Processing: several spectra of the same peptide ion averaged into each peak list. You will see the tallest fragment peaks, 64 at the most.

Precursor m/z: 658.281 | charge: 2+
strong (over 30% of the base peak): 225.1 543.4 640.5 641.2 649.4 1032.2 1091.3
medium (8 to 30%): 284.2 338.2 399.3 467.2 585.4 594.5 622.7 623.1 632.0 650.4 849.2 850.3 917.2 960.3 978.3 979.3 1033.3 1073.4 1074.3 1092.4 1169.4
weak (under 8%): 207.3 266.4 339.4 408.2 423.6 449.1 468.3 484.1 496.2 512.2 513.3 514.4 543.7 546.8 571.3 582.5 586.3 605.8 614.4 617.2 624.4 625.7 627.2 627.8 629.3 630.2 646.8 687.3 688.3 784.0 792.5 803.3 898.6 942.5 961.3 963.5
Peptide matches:
* SHLEGYDDDHK: 99%
Modified residues: none
Share of listed intensity explained: 55%
Bonds covered: 7 of 10
Protein match: Vacuolar protein sorting-associated protein 74 (vps74, O14205)
Organism: Schizosaccharomyces pombe
Order not fixed by the main ion series: S1-H2, G5-Y6
Peak labels: {"y2": 284.2, "y3": 399.3, "y5": 629.3, "y7": 849.2, "y8": 978.3, "y9": 1091.3, "b2": 225.1, "b3": 338.2, "b4": 467.2, "b6": 687.3, "b8": 917.2, "b9": 1032.2, "b10": 1169.4, "b10²⁺": 585.4, "y8-H2O": 960.3, "y9-H2O": 1073.4, "b4-H2O": 449.1, "precursor-H2O²⁺": 649.4, "b4 isotope": 468.3, "b6 isotope": 688.3, "y7 isotope": 850.3, "y8 isotope": 979.3, "b9 isotope": 1033.3, "y9-H2O isotope": 1074.3, "y9 isotope": 1092.4}

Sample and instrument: Source organism: Schizosaccharomyces pombe. MS/MS fragmentation: CID. Expect fragment mass errors of up to 0.5 m/z.